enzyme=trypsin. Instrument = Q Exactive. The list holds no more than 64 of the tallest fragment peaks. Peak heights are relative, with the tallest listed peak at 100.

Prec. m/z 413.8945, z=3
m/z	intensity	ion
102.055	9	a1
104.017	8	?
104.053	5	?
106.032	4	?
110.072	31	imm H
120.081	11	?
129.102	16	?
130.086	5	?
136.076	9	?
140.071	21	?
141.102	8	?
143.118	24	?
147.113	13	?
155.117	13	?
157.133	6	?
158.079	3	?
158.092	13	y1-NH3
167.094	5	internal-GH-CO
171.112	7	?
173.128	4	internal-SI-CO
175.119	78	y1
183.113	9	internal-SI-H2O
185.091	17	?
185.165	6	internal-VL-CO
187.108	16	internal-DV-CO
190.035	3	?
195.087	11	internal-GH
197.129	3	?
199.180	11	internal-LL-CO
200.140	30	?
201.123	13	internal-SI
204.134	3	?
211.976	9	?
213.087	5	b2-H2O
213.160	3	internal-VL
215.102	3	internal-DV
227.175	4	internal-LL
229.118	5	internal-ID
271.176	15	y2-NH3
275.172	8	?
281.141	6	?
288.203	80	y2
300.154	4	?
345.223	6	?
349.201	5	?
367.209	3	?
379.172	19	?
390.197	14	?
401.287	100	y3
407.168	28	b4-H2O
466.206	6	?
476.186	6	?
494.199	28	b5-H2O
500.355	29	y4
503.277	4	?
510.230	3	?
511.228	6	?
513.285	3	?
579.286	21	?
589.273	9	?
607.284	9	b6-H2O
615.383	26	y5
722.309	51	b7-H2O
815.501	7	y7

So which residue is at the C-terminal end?
That is arginine (R).

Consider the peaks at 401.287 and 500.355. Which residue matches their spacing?
The match is valine (V): gap 99.068, residue mass 99.068.

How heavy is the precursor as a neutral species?
Neutral mass = 3 × (m/z − 1.00728) = 1238.662 Da.

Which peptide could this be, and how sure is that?
- ETGHSIDVLLR, probability 99%

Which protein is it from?
Diaminopimelate decarboxylase (lysA, P23630), residues 145 to 155.

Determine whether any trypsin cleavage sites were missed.
The peptide contains none.